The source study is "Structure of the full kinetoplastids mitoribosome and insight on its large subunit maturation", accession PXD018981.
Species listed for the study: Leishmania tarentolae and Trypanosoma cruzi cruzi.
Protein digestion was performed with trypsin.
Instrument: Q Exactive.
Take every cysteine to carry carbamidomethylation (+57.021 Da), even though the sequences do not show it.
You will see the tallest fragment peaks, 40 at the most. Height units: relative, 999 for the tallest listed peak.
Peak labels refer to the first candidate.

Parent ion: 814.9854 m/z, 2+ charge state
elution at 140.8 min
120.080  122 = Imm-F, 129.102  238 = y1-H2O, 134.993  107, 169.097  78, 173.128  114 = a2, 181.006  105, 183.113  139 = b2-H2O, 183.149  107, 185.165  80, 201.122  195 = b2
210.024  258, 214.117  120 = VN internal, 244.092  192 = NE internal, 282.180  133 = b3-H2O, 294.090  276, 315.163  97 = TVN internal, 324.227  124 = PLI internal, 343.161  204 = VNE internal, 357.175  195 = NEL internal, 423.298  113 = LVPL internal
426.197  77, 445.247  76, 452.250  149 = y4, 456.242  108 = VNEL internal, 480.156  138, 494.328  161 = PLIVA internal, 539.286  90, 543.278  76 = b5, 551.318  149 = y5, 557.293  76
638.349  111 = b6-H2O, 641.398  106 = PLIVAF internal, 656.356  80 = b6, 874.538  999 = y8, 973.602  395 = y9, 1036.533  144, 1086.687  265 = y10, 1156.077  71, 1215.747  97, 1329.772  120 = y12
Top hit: VTVNELVPLIVAFSK, 99%
PTMs: none | Monoisotopic mass: 1627.9549 Da | Mass error: +0.8 ppm | Order not fixed by the main ion series: V1-T2, N4-E5, P8-I10, A12-K15